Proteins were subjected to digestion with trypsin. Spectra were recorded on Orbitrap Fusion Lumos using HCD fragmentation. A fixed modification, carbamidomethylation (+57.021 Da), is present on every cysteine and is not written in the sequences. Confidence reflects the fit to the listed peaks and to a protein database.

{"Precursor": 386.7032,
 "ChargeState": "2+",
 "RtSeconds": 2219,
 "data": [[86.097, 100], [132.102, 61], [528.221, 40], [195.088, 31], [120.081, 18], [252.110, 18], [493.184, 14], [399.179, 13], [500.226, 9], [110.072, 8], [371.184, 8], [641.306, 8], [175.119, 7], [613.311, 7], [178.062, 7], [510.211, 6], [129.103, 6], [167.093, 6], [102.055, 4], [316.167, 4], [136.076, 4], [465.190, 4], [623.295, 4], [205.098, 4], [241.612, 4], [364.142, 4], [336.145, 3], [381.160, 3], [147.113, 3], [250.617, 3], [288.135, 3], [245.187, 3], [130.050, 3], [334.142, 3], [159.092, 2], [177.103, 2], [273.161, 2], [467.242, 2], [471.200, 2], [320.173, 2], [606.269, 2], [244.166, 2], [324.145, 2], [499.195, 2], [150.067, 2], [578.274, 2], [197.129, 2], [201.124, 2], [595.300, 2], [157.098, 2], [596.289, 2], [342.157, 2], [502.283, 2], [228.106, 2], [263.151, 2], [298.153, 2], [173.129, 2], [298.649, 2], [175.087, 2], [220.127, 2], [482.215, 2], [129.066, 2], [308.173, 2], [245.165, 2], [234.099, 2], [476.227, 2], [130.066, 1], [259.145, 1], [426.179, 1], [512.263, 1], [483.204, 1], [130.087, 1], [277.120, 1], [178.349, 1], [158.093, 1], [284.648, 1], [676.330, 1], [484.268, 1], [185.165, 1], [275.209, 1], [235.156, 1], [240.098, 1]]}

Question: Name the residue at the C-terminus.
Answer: L/I (leucine or isoleucine).

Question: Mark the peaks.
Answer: Imm-L/I = 86.097 | Imm-E = 102.055 | Imm-H = 110.072 | Imm-F = 120.081 | y1 = 132.102 | a2 = 167.093 | internal GF-CO = 177.103 | b2 = 195.088 | internal GF = 205.098 | b3-H2O = 234.099 | y2 = 245.187 | b3 = 252.110 | internal FE = 277.120 | internal GFE = 334.142 | internal HGF = 342.157 | a4 = 371.184 | b4 = 399.179 | internal HGFE = 471.200 | a5 = 500.226 | b5-H2O = 510.211 | b5 = 528.221 | a6 = 613.311 | b6-H2O = 623.295 | b6 = 641.306

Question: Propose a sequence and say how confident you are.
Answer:
#1 GHGFEIL (95%)

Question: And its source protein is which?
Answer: Probable phospholipid hydroperoxide glutathione peroxidase 6, mitochondrial (GPX6, O48646), residues 124 to 130; number of other genes with the same peptide: 3.

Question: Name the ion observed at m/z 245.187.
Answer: The peak at m/z 245.187 comes from y2, that is, the last 2 residues (IL), charge 1+.

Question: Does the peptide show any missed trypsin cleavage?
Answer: No missed cleavages.

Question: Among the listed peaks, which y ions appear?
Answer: y1 and y2.